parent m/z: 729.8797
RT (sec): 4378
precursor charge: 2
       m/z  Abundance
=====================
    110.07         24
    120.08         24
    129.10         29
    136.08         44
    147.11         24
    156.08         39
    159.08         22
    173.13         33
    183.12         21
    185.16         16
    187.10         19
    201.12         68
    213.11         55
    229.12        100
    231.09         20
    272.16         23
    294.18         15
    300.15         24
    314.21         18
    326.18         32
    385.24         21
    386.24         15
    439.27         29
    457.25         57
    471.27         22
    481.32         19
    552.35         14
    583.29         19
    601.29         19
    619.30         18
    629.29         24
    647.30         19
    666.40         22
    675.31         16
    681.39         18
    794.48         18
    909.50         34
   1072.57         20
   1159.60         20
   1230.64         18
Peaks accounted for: y1 +H (156.08), y3 +LG (326.18), y4 +L (439.27), y5 +L (552.35), y6 +E (681.39), y7 +L (794.48), y8 +D (909.50), y9 +Y (1072.57), y10 +S (1159.60), y11 +A (1230.64), b3 +LDA (300.15), a2 (201.12), a3 (272.16), Imm-H (110.07), Imm-Y (136.08)
Peptide call: LDASYDLELLLGH, probability 99%
Modified residues: none; Precursor error: +3.2 ppm; Intensity explained: 39%; Bond coverage: 10 of 12; Order taken from the database: L1-D2, L11-G12

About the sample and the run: The protease used was trypsin.